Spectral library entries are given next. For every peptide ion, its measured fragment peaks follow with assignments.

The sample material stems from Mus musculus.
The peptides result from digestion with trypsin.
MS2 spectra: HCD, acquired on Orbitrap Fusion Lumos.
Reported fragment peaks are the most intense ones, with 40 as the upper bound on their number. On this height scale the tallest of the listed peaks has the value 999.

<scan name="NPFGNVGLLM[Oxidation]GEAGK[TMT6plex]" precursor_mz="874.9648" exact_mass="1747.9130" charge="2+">
<mzs>120.08 184.11 195.08 212.10 217.13 230.17 245.13 300.13 302.15 319.14 325.12 341.16 342.14 359.17 376.28 399.17 416.19 433.30 496.18 504.33 513.21 515.26 530.24 555.26 612.28 633.38 669.30 690.40 746.41 773.44 816.44 837.43 886.52 950.52 999.60 1056.62 1120.62 1155.69 1269.74 1326.76</mzs>
<intensities>166 79 75 96 112 235 77 147 84 73 126 220 266 156 168 117 213 387 156 496 190 109 105 73 110 145 103 754 74 769 80 224 657 167 214 999 236 187 91 229</intensities>
<label>"Imm-F" "a2" "b2-NH3" "b2" "internal PF-CO" "whole tag" "internal PF" "" "internal PFG" "internal FGN" "" "b3-H2O" "b3-NH3" "b3" "y1" "b4-NH3" "b4" "y2" "" "y3" "b5-NH3" "internal PFGNV" "b5" "" "b6-NH3" "y4" "b7-NH3" "y5" "" "y6-CH4SO" "" "y6" "y7-CH4SO" "y7" "y8-CH4SO" "y9-CH4SO" "y9" "y10-CH4SO" "y11-CH4SO" "y12-CH4SO"</label>
</scan>
Posterior probability: 99%

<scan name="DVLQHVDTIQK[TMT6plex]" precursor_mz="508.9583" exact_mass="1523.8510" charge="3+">
<mzs>136.08 142.09 175.12 178.20 187.11 209.14 215.10 230.17 237.13 243.67 244.16 249.10 352.16 376.28 379.21 435.20 458.28 463.19 486.32 487.31 490.32 504.33 565.31 571.37 587.28 593.30 617.42 661.32 692.37 693.37 718.47 807.40 808.40 833.49 890.43 891.44 908.45 909.45 932.56 933.56</mzs>
<intensities>86 88 61 230 850 122 175 357 137 70 110 91 113 817 141 63 79 62 103 326 58 999 88 57 69 195 64 103 89 115 76 129 137 162 86 138 69 94 57 109</intensities>
<label>"" "" "" "" "a2" "internal HV-CO" "b2" "whole tag" "internal HV" "" "y2-NH3++" "" "internal HVD" "y1" "internal LQH" "" "" "" "y2-H2O" "y2-NH3" "" "y2" "a5" "" "" "b5" "y3" "" "b6" "" "y4" "b7" "" "y5" "b8-H2O" "" "b8" "" "y6" ""</label>
</scan>
Posterior probability: 99%